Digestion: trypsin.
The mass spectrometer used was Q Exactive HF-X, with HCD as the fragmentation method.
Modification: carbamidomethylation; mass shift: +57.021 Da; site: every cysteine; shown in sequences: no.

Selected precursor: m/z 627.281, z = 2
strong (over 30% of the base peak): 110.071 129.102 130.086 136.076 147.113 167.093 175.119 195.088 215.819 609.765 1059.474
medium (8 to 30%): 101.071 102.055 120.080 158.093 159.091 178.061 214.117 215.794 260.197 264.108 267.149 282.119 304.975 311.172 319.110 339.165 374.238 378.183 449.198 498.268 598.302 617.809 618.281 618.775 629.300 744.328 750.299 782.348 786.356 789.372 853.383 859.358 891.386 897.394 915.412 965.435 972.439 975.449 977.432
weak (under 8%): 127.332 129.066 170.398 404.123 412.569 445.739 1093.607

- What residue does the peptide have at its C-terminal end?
  R (arginine).

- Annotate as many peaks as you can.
  - y1, 175.119
- y5, 629.300
- y6, 744.328
- y8, 972.439
- y9, 1059.474
- b2, 195.088
- b3, 282.119
- b8, 859.358
- y1-NH3, 158.093
- b3-H2O, 264.108
- a2, 167.093
- precursor-H2O²⁺, 618.281
- immonium H, 110.071
- immonium Y, 136.076

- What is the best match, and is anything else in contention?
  {"GHSLDDAYYGR": "near certain"}

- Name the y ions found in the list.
  y1, y5, y6, y8 and y9.